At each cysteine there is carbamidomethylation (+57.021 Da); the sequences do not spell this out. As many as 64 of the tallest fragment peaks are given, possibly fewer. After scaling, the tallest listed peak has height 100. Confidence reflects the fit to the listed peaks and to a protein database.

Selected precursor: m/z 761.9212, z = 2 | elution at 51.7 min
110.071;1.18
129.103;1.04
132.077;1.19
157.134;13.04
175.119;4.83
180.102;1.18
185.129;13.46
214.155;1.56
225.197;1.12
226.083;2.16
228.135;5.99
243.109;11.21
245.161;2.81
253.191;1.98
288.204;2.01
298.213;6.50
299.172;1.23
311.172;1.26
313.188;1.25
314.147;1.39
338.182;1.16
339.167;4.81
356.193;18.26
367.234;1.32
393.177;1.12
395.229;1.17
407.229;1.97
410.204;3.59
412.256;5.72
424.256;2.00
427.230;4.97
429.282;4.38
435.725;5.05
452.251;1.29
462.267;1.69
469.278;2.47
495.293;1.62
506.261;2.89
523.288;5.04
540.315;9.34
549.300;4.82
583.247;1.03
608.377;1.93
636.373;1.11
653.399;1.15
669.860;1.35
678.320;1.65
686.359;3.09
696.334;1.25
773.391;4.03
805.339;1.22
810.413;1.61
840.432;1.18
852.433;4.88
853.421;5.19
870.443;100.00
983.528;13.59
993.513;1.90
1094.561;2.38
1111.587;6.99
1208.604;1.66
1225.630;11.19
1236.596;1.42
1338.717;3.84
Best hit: AILNQIPSHSSSIR (confidence 99%)
Modifications: none
Elemental formula: C65H111N21O21
Theoretical neutral mass: 1521.8263 Da
Precursor error: +1.0 ppm
Bond coverage: 11 of 13
Source protein: Collagen alpha-1(XIV) chain (COL14A1, Q05707)
Position in protein: 1637-1650
Species: Homo sapiens
Observed mass: 1521.828 Da
Residues the ladder does not order: A1-I2
Marked peaks: 110.071: imm. H; 157.134: a2; 175.119: y1; 185.129: b2; 228.135: LN internal; 243.109: NQ internal; 288.204: y2; 298.213: b3; 356.193: LNQ internal; 395.229: b4-NH3; 412.256: b4; 435.725: y8++; 462.267: y4; 469.278: ILNQ internal; 523.288: b5-NH3; 540.315: b5; 549.300: y5; 583.247: PSHSSS internal; 636.373: b6-NH3; 653.399: b6; 669.860: y12++; 686.359: y6; 773.391: y7; 852.433: y8-H2O; 853.421: y8-NH3; 870.443: y8; 983.528: y9; 1094.561: y10-NH3; 1111.587: y10; 1208.604: y11-NH3; 1225.630: y11; 1338.717: y12

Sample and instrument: The material is from Homo sapiens. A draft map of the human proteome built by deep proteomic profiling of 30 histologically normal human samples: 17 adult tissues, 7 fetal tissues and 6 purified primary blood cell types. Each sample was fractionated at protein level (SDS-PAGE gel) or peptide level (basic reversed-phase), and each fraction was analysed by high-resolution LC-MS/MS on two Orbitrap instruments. Sample conditions: clinical group: histologically normal; time: fetal; material: placenta; extract: basic reversed-phase peptide fractionation; method: basic reversed-phase fractionation, LTQ Orbitrap Elite; fraction: 17. Fragmented by HCD.